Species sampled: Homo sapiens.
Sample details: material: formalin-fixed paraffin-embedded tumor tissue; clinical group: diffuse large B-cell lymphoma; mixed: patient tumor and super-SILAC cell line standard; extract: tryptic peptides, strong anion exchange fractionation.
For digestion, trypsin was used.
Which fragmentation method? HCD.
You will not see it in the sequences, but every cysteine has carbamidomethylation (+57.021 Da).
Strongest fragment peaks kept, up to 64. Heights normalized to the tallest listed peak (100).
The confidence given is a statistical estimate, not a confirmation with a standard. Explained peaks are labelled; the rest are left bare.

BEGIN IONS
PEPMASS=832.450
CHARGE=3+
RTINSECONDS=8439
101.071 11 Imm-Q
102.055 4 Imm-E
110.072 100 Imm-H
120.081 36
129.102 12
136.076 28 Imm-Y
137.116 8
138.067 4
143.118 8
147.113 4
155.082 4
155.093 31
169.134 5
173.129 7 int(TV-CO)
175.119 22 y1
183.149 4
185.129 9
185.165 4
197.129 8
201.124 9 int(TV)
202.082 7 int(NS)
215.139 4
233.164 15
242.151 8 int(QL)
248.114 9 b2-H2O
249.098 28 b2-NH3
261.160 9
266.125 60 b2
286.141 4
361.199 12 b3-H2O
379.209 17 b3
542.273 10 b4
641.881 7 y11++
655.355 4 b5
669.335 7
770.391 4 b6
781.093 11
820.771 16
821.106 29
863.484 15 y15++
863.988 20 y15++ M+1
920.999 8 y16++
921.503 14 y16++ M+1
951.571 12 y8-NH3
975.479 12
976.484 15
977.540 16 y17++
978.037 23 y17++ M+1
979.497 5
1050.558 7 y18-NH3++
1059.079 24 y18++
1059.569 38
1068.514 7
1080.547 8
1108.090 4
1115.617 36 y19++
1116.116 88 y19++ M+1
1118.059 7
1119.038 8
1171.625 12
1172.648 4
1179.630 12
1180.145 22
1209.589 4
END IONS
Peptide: HQLYIDETVNSNIPTNLRVLR (high)
Modifications: none
Calculated mass: 2494.3292 Da
Backbone bonds with an ion: 7 of 20
Organism: Homo sapiens